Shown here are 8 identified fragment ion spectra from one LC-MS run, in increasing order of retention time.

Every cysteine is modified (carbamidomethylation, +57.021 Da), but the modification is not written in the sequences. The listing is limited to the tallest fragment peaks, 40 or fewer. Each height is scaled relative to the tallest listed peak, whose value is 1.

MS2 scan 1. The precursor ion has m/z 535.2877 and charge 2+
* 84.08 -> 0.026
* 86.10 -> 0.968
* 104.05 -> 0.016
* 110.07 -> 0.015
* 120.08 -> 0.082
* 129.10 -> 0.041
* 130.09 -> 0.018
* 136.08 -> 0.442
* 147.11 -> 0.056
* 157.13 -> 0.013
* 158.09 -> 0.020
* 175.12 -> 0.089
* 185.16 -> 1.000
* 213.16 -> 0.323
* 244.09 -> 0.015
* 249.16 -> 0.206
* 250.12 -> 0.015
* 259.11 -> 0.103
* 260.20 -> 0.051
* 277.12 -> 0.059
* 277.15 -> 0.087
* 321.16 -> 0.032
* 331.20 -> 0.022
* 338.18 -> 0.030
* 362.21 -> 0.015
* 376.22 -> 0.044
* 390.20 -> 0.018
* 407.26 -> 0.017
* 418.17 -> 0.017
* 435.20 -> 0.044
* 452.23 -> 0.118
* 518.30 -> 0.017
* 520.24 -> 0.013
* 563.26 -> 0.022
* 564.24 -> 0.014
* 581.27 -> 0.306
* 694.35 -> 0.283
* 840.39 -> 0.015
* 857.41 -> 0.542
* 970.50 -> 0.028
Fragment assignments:
175.12: y_1 +R
338.18: y_2 +Y
452.23: y_3 +N
581.27: y_4 +E
694.35: y_5 +L
857.41: y_6 +Y
970.50: y_7 +I
213.16: b_2 +VI
376.22: b_3 +Y
158.09: y_1-NH3
321.16: y_2-NH3
435.20: y_3-NH3
563.26: y_4-H2O
564.24: y_4-NH3
840.39: y_6-NH3
185.16: a_2
244.09: int(EN)
249.16: int(IY-CO)
277.15: int(IY)
520.24: int(YLEN)
86.10: imm L/I
136.08: imm Y
Assignment: VIYLENYR
ID confidence: confident, 99%
Alternatives: none found
Modified residues: none
Monoisotopic mass: 1068.5604 Da

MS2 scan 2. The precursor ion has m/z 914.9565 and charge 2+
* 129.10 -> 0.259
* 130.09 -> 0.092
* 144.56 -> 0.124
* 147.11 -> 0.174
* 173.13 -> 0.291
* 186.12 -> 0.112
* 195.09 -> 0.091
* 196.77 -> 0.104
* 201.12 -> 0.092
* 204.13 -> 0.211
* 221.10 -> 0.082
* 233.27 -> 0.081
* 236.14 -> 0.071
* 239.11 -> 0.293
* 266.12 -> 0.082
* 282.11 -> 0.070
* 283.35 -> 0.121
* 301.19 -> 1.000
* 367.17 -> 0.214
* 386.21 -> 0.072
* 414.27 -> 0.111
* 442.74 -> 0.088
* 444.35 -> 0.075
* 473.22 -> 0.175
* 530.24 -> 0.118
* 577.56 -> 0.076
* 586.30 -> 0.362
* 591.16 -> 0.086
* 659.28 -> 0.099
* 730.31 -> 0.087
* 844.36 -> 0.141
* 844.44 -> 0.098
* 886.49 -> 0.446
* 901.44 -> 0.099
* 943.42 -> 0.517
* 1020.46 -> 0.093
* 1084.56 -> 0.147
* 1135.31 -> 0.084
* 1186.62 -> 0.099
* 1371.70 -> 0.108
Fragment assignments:
147.11: y_1 +K
204.13: y_2 +G
301.19: y_3 +P
414.27: y_4 +I
886.49: y_8
239.11: b_2 +TH
367.17: b_3 +Q
530.24: b_4 +Y
659.28: b_5 +E
730.31: b_6 +A
844.36: b_7 +N
943.42: b_8 +V
129.10: y_1-H2O
130.09: y_1-NH3
186.12: y_2-H2O
221.10: b_2-H2O
266.12: int(HQ)
473.22: int(PPMF)
586.30: int(PPMFI)
Assignment: THQYEANVPPMFIPGK
ID confidence: confident, 99%
Alternatives: none found
Modified residues: none
Monoisotopic mass: 1827.8978 Da

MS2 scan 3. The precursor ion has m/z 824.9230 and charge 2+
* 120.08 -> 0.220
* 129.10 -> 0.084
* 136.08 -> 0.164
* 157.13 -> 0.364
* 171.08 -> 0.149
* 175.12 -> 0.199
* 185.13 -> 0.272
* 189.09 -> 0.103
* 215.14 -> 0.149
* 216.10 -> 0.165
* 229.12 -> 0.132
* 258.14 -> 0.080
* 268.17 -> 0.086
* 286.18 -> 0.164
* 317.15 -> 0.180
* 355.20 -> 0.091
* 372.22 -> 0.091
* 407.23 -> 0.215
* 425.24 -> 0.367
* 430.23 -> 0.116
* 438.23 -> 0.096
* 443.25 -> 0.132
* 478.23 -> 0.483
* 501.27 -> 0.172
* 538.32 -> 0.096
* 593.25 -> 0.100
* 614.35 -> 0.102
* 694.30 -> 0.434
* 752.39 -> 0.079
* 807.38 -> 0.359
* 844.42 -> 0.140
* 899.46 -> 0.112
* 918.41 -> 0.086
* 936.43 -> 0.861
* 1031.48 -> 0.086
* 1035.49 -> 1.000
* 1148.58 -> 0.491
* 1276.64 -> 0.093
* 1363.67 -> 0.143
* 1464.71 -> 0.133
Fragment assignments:
175.12: y_1 +R
478.23: y_4 +SSE
593.25: y_5 +D
694.30: y_6 +T
807.38: y_7 +I
936.43: y_8 +E
1035.49: y_9 +V
1148.58: y_10 +L
1276.64: y_11 +Q
1363.67: y_12 +S
1464.71: y_13 +T
185.13: b_2 +AI
286.18: b_3 +T
501.27: b_5 +SQ
614.35: b_6 +L
918.41: y_8-H2O
268.17: b_3-H2O
355.20: b_4-H2O
157.13: a_2
171.08: int(TS-H2O)
189.09: int(TS)
215.14: int(IT)
216.10: int(SQ)
229.12: int(VE)
317.15: int(TSQ)
430.23: int(ITSQ)
443.25: int(VEIT)
Assignment: AITSQLVEITDSSER
ID confidence: confident, 99%
Alternatives: none found
Modified residues: none
Monoisotopic mass: 1647.8315 Da

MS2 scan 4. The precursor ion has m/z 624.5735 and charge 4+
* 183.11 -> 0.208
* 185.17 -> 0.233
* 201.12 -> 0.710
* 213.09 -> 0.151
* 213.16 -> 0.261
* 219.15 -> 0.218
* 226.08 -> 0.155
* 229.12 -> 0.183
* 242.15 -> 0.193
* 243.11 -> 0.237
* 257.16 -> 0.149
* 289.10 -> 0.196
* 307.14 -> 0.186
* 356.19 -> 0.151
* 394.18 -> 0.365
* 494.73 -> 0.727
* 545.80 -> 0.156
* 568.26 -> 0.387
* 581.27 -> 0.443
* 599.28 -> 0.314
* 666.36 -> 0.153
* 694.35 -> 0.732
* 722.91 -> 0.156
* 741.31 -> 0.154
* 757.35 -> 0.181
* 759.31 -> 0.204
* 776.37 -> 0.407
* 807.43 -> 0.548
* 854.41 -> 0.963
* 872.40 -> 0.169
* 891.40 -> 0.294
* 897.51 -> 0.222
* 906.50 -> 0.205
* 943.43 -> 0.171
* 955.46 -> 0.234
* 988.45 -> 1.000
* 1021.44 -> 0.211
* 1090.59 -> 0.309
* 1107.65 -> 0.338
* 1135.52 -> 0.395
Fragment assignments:
307.14: y_2 +CK
776.37: y_6
891.40: y_7 +D
988.45: y_8 +P
494.73: y_8 2+
1135.52: y_9 +F
568.26: y_9 2+
229.12: b_2 +ID
581.27: b_5 +THN
694.35: b_6 +I
807.43: b_7 +I
906.50: b_8 +V
201.12: a_2
185.17: int(IV-CO)
213.09: int(PD)
213.16: int(IV)
242.15: int(QL)
243.11: int(NQ)
356.19: int(NQL)
Assignment: IDTHNIIVNQLVFPDSERPCK
ID confidence: confident, 99%
Alternatives: none found
Modified residues: only the fixed ones
Monoisotopic mass: 2494.2638 Da
Likely interfering peptide: EVASEGDALVAGGVCQTPSYLSCK (4+), giving y_3 394.18, y_6 757.35, b_8 759.31, y_7 854.41, b_9 872.40, y_8 955.46

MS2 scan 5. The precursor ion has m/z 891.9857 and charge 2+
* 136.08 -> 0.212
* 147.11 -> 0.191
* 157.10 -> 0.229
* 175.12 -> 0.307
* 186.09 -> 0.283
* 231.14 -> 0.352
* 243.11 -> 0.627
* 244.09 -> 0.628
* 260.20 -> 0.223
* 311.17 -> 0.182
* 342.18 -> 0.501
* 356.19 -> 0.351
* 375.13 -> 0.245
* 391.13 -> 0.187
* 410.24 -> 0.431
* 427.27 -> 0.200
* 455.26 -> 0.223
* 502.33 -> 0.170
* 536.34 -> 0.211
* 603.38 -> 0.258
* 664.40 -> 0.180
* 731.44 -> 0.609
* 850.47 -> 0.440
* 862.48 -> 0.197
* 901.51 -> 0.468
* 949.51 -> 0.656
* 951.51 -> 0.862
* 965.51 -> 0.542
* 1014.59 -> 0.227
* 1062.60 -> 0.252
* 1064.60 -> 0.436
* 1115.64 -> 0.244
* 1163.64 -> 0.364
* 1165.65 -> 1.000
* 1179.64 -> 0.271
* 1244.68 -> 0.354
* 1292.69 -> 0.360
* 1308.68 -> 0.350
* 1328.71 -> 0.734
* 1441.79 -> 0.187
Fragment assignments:
147.11: y_1 +K
260.20: y_2 +L
536.34: y_4 +YI
664.40: y_5 +Q
850.47: y_7 +GE
951.51: y_8 +T
1064.60: y_9 +L
1165.65: y_10 +T
1328.71: y_11 +Y
1441.79: y_12 +L
157.10: b_2 +VG
342.18: b_4 +GQ
455.26: b_5 +L
427.27: a_5
243.11: int(GGQ)
356.19: int(GGQL)
136.08: imm Y
Assignment: VGGQLYTLTGEQYILK
ID confidence: confident, 99%
Alternatives: none found
Modified residues: none
Monoisotopic mass: 1781.9564 Da

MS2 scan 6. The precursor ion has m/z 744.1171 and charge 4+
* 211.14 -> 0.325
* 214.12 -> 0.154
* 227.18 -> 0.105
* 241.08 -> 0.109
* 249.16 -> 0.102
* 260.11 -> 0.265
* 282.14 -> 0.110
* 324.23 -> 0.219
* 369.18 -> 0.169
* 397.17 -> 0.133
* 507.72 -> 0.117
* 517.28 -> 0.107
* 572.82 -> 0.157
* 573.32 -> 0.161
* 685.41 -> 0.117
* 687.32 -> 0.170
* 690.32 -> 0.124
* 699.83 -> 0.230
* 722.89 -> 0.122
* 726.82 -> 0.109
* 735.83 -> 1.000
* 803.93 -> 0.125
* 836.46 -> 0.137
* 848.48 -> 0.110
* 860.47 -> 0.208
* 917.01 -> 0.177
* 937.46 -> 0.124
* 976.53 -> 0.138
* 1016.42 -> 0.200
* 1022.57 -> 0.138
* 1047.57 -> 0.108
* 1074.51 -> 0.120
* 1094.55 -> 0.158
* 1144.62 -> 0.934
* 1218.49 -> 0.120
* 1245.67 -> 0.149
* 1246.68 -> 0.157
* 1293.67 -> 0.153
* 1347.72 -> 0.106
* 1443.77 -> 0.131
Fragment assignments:
685.41: y_5
848.48: y_6 +Y
976.53: y_7 +Q
1047.57: y_8 +A
1144.62: y_9 +P
572.82: y_9 2+
1245.67: y_10 +T
1443.77: y_12 +PT
1016.42: b_10
1218.49: b_12 +MA
241.08: b_2-H2O
397.17: b_4-H2O
573.32: y_9 2+ iso1
1246.68: y_10 iso1
Assignment: EEGVDGDTVNMAVVNPTTPAQYFHLLR
ID confidence: probable, 90%
Alternatives: none found
Modified residues: none
Monoisotopic mass: 2972.4338 Da

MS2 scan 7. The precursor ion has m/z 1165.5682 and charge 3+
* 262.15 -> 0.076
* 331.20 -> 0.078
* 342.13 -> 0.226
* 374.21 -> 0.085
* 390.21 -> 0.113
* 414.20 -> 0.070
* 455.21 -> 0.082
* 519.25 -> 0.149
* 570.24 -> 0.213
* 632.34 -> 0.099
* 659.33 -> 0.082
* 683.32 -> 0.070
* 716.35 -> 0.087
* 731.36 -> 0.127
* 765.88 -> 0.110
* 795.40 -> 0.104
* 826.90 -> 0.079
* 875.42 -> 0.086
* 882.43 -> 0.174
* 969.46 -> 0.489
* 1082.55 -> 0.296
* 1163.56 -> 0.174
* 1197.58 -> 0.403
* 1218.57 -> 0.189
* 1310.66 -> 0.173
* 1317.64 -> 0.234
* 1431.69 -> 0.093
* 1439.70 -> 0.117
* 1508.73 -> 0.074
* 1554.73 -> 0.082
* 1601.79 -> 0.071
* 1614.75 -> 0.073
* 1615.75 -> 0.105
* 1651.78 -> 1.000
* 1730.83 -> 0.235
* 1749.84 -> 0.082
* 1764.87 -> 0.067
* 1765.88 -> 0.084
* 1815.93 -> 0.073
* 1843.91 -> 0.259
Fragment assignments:
262.15: y_2 +SR
390.21: y_3 +Q
519.25: y_4 +E
632.34: y_5 +I
795.40: y_6 +Y
882.43: y_7 +S
969.46: y_8 +S
1082.55: y_9 +I
1197.58: y_10 +D
1310.66: y_11 +I
1439.70: y_12 +E
1554.73: y_13 +D
1651.78: y_14 +P
1764.87: y_15 +L
1218.57: b_10
1317.64: b_11 +V
659.33: b_11 2+
1431.69: b_12 +N
716.35: b_12 2+
765.88: b_13 2+ +V
1601.79: b_14 +A
1730.83: b_15 +E
1843.91: b_16 +L
1815.93: a_16
342.13: int(PDE)
414.20: int(NVAE)
455.21: int(ELPD)
570.24: int(PDEID)
683.32: int(PDEIDI)
1765.88: y_15 iso1
Assignment: TLNDVQDRFEVNVAELPDEIDISSYIEQSR
ID confidence: confident, 99%
Alternatives: none found
Modified residues: none
Monoisotopic mass: 3493.6849 Da

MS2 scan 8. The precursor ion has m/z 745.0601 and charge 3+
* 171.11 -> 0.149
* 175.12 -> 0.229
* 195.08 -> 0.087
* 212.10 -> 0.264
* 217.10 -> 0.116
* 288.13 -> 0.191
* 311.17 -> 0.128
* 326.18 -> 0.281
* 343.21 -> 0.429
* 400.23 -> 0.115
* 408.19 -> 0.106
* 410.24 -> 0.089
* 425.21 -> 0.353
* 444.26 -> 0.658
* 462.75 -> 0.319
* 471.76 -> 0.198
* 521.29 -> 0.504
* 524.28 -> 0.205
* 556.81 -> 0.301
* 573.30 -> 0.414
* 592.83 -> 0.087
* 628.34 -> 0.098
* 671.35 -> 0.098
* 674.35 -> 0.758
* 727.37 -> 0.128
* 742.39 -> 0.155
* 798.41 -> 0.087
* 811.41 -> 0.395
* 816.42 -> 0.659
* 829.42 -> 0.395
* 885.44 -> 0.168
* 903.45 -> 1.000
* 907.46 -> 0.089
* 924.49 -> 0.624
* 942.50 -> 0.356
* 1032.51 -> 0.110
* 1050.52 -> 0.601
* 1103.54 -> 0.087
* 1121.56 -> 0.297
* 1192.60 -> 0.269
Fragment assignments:
175.12: y_1 +R
343.21: y_3 +PA
444.26: y_4 +T
573.30: y_5 +E
674.35: y_6 +T
816.42: y_8 +AA
903.45: y_9 +S
1050.52: y_10 +F
1121.56: y_11 +A
1192.60: y_12 +A
212.10: b_2 +NP
425.21: b_4 +NV
524.28: b_5 +V
671.35: b_6 +F
742.39: b_7 +A
829.42: b_8 +S
942.50: b_9 +I
326.18: y_3-NH3
727.37: y_7-H2O
798.41: y_8-H2O
885.44: y_9-H2O
1032.51: y_10-H2O
1103.54: y_11-H2O
195.08: b_2-NH3
408.19: b_4-NH3
811.41: b_8-H2O
924.49: b_9-H2O
171.11: int(VA)
311.17: int(PNV)
410.24: int(PNVV)
628.34: int(PNVVFA)
Assignment: NPNVVFASIVAAFSAATETPAR
ID confidence: confident, 98%
Alternatives: none found
Modified residues: none
Monoisotopic mass: 2232.1539 Da

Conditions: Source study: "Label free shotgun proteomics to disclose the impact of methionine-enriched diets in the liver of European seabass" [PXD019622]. Derived from Dicentrarchus labrax. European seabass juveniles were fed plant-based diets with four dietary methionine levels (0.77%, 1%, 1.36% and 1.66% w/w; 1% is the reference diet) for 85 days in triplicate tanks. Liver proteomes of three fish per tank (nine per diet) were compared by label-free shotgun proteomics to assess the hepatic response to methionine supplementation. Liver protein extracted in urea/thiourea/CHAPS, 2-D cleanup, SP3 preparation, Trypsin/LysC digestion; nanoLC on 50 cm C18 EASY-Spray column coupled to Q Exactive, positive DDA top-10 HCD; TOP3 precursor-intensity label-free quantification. Recorded for this sample: material: liver; time: 85 days of feeding. The proteins were cleaved with trypsin. The measurements were made on Q Exactive.